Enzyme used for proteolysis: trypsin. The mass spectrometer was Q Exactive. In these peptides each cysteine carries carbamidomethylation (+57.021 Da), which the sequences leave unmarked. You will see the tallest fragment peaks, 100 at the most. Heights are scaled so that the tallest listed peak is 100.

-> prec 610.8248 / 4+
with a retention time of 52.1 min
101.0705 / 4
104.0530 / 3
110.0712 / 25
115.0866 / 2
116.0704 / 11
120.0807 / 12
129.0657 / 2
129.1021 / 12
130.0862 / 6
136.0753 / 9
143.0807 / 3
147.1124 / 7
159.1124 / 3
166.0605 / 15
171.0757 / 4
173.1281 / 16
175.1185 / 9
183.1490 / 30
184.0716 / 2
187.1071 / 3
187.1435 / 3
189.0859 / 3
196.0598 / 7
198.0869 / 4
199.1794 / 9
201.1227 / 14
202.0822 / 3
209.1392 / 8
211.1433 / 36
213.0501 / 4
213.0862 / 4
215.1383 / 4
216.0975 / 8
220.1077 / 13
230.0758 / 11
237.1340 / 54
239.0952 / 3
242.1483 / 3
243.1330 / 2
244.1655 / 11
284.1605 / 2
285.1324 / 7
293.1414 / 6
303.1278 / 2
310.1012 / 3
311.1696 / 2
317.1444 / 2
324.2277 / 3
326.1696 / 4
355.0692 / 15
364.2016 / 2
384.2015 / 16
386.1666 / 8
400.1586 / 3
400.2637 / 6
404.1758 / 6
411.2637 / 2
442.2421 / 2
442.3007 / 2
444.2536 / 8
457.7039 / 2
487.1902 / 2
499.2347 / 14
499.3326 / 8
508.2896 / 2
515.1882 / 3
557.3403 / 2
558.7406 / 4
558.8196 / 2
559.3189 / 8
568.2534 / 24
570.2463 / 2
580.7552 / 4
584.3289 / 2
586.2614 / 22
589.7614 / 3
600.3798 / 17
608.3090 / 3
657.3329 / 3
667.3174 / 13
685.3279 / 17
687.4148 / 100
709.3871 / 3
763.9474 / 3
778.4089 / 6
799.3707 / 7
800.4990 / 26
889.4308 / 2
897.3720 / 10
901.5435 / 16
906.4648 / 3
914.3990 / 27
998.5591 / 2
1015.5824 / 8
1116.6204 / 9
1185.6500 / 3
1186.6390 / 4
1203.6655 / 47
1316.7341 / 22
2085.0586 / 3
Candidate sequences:
1. VHFDSVNDPLISTNTISTVRPK (0.99)
PTMs: none; Elemental formula: C107H174N30O35; Calculated mass: 2439.2758 Da; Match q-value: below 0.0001; Neutral mass: 2439.270 Da; Stretches of unproven order: V1-H2, P9-L10
Fragment ions:
| m/z | ion |
|---|---|
| 687.41 | y6 |
| 237.13 | b2 |
| 1203.67 | y11 |
| 211.14 | PL internal |
| 183.15 | PL-CO internal |
| 914.40 | b8 |
| 800.50 | y7 |
| 110.07 | imm H |
| 568.25 | b5-H2O |
| 586.26 | b5 |
| 1316.73 | y12 |
| 600.38 | y5 |
| 685.33 | b6 |
| 384.20 | b3 |
| 173.13 | IS-CO internal |
| 901.54 | y8 |
| 499.23 | b4 |
| 201.12 | IS internal |
| 667.32 | b6-H2O |
| 120.08 | imm F |
| 129.10 | y1-H2O |
| 230.08 | ND internal |
| 244.17 | y2 |
| 897.37 | b8-NH3 |
| 1116.62 | y10 |
| 209.14 | a2 |
| 1015.58 | y9 |
| 216.10 | TN internal |
| 499.33 | y4 |
| 444.25 | STVR internal |
| 147.11 | y1 |
| 285.13 | HF internal |
| 799.37 | b7 |
| 400.26 | y3 |
| 130.09 | y1-NH3 |
| 404.18 | STNT internal |
| 1186.64 | y11-NH3 |
| 326.17 | DPL internal |
| 215.14 | TI internal |
| 198.09 | TN-H2O internal |
| 171.08 | ST-H2O internal |
| 213.09 | DP internal |
| 400.16 | HFD internal |
| 159.11 | SV-CO internal |
| 324.23 | PLI internal |
| 187.11 | SV internal |
| 202.08 | ND-CO internal |
| 187.14 | TI-CO internal |
| 1185.65 | y11-H2O |
| 657.33 | a6 |
| 189.09 | ST internal |
| 763.95 | y14²⁺ |
| 487.19 | HFDS internal |
| 508.29 | y9²⁺ |
| 558.82 | y10²⁺ |
| 317.14 | TNT internal |
| 998.56 | y9-NH3 |
| 303.13 | STN internal |
| 457.70 | b8²⁺ |